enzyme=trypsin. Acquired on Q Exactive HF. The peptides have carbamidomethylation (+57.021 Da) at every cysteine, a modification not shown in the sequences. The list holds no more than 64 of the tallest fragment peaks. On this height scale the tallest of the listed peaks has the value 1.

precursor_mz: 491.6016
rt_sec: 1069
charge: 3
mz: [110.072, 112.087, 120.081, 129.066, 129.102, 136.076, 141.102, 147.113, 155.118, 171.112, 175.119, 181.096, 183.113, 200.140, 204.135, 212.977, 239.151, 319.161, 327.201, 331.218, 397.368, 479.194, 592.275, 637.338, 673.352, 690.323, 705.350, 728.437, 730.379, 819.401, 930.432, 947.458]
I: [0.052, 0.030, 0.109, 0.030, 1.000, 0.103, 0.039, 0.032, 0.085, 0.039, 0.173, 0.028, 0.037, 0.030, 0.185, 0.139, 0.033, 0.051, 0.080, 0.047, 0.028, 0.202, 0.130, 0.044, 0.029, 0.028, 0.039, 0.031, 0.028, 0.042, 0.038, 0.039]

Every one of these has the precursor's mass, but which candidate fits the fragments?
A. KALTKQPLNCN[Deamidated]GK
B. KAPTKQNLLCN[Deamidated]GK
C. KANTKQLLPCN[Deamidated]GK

Answer: B

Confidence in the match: firm
Peaks accounted for:
147.113  y1 +K
204.135  y2 +G
319.161  y3 +N[Deamidated]
479.194  y4 +C
592.275  y5 +L
705.350  y6 +L
819.401  y7 +N
947.458  y8 +Q
637.338  y11²⁺ +PTK
200.140  b2 +KA
129.102  y1-H2O
930.432  y8-NH3
183.113  b2-NH3
327.201  internal PTK